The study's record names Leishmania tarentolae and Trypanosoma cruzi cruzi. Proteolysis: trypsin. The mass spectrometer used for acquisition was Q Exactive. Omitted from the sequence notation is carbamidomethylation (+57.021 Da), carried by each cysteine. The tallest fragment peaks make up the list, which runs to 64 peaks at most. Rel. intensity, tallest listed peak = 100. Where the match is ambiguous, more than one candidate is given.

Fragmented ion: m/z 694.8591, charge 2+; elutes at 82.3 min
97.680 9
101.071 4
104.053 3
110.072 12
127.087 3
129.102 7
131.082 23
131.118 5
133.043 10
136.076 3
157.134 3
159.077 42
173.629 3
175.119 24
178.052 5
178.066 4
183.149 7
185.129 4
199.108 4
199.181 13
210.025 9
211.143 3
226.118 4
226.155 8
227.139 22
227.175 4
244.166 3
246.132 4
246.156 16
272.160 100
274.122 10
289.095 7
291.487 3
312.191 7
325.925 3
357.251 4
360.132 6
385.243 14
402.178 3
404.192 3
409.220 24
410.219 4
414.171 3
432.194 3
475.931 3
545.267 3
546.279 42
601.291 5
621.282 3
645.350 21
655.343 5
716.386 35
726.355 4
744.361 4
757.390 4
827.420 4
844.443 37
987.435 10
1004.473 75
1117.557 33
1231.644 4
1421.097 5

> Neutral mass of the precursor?
M = (m/z − 1.00728) × 2 = 1387.704 Da.

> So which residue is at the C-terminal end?
Arginine (R).

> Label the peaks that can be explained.
| m/z | ion |
|---|---|
| 175.119 | y1 +R |
| 246.156 | y2 +A |
| 409.220 | y3 +Y |
| 546.279 | y4 +H |
| 645.350 | y5 +V |
| 716.386 | y6 +A |
| 844.443 | y7 +Q |
| 1004.473 | y8 +C |
| 1117.557 | y9 +L |
| 159.077 | b2 +SA |
| 272.160 | b3 +L |
| 385.243 | b4 +L |
| 827.420 | y7-NH3 |
| 726.355 | b7-H2O |
| 131.082 | a2 |
| 244.166 | a3 |
| 357.251 | a4 |
| 157.134 | int(AL-CO) |
| 185.129 | int(AL) |
| 199.181 | int(LL-CO) |
| 227.175 | int(LL) |
| 274.122 | int(LC) |
| 289.095 | int(CQ) |
| 360.132 | int(CQA) |
| 402.178 | int(LCQ) |
| 101.071 | imm. Q |
| 110.072 | imm. H |
| 133.043 | imm. C(cam) |
| 136.076 | imm. Y |

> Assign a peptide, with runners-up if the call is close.
SALLCQAVHYAR [firm]

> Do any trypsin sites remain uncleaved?
Count: 0.